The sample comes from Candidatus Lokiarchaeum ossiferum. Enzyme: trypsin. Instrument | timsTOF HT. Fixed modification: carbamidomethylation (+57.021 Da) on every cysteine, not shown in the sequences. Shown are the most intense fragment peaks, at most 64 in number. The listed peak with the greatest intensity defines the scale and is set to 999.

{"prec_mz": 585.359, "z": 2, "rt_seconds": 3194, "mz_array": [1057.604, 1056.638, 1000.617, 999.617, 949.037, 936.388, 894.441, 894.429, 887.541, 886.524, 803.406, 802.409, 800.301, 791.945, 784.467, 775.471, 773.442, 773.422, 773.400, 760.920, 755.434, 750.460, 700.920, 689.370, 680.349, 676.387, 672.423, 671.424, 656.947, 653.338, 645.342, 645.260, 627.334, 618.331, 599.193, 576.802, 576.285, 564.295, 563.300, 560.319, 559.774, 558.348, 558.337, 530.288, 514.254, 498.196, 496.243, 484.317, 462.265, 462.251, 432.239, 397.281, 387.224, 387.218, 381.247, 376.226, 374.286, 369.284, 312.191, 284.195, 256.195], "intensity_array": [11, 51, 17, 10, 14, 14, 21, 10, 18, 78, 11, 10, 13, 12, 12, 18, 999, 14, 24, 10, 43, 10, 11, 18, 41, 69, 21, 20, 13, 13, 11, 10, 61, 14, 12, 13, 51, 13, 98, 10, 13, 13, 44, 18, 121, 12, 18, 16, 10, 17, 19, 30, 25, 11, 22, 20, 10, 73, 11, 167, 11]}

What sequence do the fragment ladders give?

The precursor's neutral mass is 1168.703 Da, given m/z 585.359 and charge 2+.

y series | from C-terminus | start H2O + H+ (19.018):
y ion 462.251: +443.233 = a gap, left open
y ion 563.300: +101.049 = T
y ion 676.387: +113.087 = L/I
y ion 773.442: +97.055 = P
y ion 886.524: +113.082 = L/I
y ion 999.617: +113.093 = L/I
y ion 1056.638: +57.021 = G
Intact peptide (MH+) less the final y ion: 113.07 = L/I

The b ions, taken from the N-terminus, build up from a proton (1.007):
b ion 284.195: +283.188 = a gap, left open
b ion 397.281: +113.086 = L/I

What the steps support is LGLLPLT{443.233}; they leave the rest open. Read L as L or I.

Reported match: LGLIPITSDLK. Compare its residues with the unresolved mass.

- SDLK: calculated 443.238, observed 443.233
Whole peptide: calculated 1168.707 Da, measured 1168.703.

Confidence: firm, 99%
What each peak is:
- 284.195: b3
- 312.191: internal PIT
- 369.284: a4
- 381.247: internal GLIP
- 387.224: y7(2+)
- 397.281: b4
- 462.251: y4
- 514.254: internal PITSD
- 563.300: y5
- 627.334: internal PITSDL
- 676.387: y6
- 755.434: y7-H2O
- 773.442: y7
- 886.524: y8
- 999.617: y9
- 1056.638: y10